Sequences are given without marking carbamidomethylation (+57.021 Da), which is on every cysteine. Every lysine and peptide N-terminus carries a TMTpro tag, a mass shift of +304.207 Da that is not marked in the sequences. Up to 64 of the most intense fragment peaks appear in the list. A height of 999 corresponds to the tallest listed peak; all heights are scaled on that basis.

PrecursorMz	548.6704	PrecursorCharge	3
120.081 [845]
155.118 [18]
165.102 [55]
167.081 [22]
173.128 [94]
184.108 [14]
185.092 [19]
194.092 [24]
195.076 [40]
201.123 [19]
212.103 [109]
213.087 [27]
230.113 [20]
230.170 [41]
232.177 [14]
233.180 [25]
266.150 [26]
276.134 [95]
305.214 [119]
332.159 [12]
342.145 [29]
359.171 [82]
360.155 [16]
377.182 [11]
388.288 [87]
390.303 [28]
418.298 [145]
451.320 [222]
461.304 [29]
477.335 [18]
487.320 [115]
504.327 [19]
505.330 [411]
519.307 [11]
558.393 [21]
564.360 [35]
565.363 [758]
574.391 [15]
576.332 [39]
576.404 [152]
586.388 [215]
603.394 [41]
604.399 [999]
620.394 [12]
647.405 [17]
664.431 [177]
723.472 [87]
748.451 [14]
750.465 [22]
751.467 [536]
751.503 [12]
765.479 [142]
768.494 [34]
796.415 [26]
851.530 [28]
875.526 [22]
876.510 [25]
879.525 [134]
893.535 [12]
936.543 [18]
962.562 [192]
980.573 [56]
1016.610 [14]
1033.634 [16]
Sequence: LSVFQTVNK (confidence 0.99)
Theoretical neutral mass: 1642.9903 Da; Mass error: -0.6 ppm; Intensity explained: 88%; Source protein: Monocarboxylate transporter 1 (Slc16a1, P53987); Protein's organism: Rattus norvegicus; Neutral mass: 1642.989 Da; Residues the ladder does not order: none
Ions assigned:
- 120.081: imm. F
- 173.128: int TV-CO
- 201.123: int TV
- 212.103: int QT-H2O
- 230.113: int QT
- 276.134: int FQ
- 305.214: intact tag
- 359.171: int FQT-H2O
- 377.182: int FQT
- 390.303: a1
- 418.298: b1
- 451.320: y1
- 477.335: a2
- 487.320: b2-H2O
- 505.330: b2
- 565.363: y2
- 576.404: a3
- 586.388: b3-H2O
- 604.399: b3
- 647.405: y3-NH3
- 664.431: y3
- 723.472: a4
- 748.451: y4-NH3
- 751.467: b4
- 765.479: y4
- 851.530: a5
- 875.526: y5-H2O
- 876.510: y5-NH3
- 879.525: b5
- 893.535: y5
- 962.562: b6-H2O
- 980.573: b6

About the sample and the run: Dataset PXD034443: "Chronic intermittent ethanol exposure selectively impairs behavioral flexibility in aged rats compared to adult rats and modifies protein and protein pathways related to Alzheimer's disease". This sample is of Rattus norvegicus origin. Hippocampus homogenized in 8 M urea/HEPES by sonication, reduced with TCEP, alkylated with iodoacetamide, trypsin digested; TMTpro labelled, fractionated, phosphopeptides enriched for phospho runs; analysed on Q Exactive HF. Recorded for this sample: material: hippocampus; time: aged (70 weeks old at start); tmt mix: ethanol gavage and water gavage rats; fraction: 22. Digest: trypsin. Measurements were performed with Q Exactive HF as the instrument.